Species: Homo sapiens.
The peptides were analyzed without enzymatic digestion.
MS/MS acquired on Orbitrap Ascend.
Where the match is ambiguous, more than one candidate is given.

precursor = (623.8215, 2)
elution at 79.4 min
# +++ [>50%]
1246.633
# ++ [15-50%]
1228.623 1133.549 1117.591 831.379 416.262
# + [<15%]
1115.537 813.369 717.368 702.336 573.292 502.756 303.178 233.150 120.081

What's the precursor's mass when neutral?
1245.628 Da, calculated as (m/z − 1.00728) × 2.

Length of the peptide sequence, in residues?
A total of 9 residues.

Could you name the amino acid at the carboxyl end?
Leucine or isoleucine, L/I.

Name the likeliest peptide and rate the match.
  EPFRWDQRL - 0.99

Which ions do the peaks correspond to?
416.262 y3; 717.368 y5; 1117.591 y8; 831.379 b6; 1115.537 b8; 813.369 b6-H2O; 1246.633 precursor; 702.336 int(PFRWD); 120.081 imm F

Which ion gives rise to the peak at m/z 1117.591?
The ion at m/z 1117.591 is y8, corresponding to the last 8 residues (PFRWDQRL), charge 1+.

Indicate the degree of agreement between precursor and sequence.
The calculated value is m/z 623.8200, and the resulting error is +2.4 ppm.

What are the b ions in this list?
b6 and b8.

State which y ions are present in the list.
y3, y5 and y8.